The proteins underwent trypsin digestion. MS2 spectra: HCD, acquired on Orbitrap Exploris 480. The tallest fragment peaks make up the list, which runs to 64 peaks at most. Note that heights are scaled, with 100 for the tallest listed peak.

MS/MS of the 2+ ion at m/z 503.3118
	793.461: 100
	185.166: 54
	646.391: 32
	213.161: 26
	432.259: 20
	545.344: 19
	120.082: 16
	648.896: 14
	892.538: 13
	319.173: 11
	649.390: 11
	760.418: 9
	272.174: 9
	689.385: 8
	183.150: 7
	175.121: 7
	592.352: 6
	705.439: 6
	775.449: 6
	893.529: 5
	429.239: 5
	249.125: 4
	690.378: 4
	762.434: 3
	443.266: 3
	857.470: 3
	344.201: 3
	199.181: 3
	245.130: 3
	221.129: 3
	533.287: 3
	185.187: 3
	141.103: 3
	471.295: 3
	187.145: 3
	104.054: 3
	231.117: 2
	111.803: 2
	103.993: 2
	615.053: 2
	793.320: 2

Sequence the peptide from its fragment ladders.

The precursor, m/z 503.3118 with charge state 2+, has neutral mass 1004.609 Da.

Reading from the C-terminal end, the y series starts at water plus a proton (19.018):
y1 175.121: +156.103 = R
y3 319.173: +144.052 = perhaps G + S (order unknown)
y4 432.259: +113.086 = L/I
y5 545.344: +113.085 = L/I
y6 646.391: +101.047 = T
y7 793.461: +147.070 = F
y8 892.538: +99.077 = V
Remainder from the last y ion to MH+: 113.08 = L/I

What the steps support is LVFTLL(144.052 Da)R; they leave the rest open. L is written for L/I.

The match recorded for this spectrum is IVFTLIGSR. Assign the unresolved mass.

The gap of 144.052 is GS, calculated 144.053.
Its calculated mass is 1004.602 Da, and the precursor gives 1004.609.

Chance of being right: 0.99
Explained peaks: 793.46 -> y7 | 185.17 -> a2 | 646.39 -> y6 | 213.16 -> b2 | 432.26 -> y4 | 545.34 -> y5 | 120.08 -> imm F | 892.54 -> y8 | 319.17 -> y3 | 175.12 -> y1 | 775.45 -> y7-18 | 249.13 -> FT internal | 443.27 -> b4-18 | 245.13 -> y2-17 | 221.13 -> FT-28 internal | 231.12 -> FT-18 internal